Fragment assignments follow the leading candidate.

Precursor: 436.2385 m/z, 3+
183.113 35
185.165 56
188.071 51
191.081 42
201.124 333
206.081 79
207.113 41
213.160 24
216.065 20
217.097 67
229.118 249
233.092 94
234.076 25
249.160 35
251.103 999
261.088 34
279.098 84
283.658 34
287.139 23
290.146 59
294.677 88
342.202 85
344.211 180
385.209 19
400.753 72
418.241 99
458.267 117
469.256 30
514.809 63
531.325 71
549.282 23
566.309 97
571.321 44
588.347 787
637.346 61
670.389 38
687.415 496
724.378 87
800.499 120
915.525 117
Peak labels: [(185.17, "int. IV-CO"), (201.12, "int. LD-CO"), (213.16, "int. IV"), (229.12, "int. LD"), (251.10, "a2"), (261.09, "b2-H2O"), (279.10, "b2"), (290.15, "y2"), (294.68, "y5++"), (342.20, "int. LDI"), (344.21, "y6++"), (385.21, "int. DIVG"), (400.75, "y7++"), (418.24, "y3"), (458.27, "y8++"), (514.81, "y9++"), (531.33, "y4"), (571.32, "y5-NH3"), (588.35, "y5"), (670.39, "y6-NH3"), (687.42, "y6"), (800.50, "y7"), (915.53, "y8")]
Proposed peptides:
1. DYLDIVGLKDR	99%
PTMs: none | Elemental formula: C58H95N15O19 | Monoisotopic mass: 1305.6929 Da | Matched intensity: 83% | Cleavages seen: 8 of 10 | Organism: Chlorobaculum tepidum | Stretches of unproven order: D1-Y2, D10-R11

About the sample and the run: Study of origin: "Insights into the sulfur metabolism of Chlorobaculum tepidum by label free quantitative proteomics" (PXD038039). The biological source of the sample is Chlorobaculum tepidum TLS. The sample: material: whole cell lysate; time: 40 hours post incubation. Digested with trypsin. For these spectra the fragmentation method was HCD.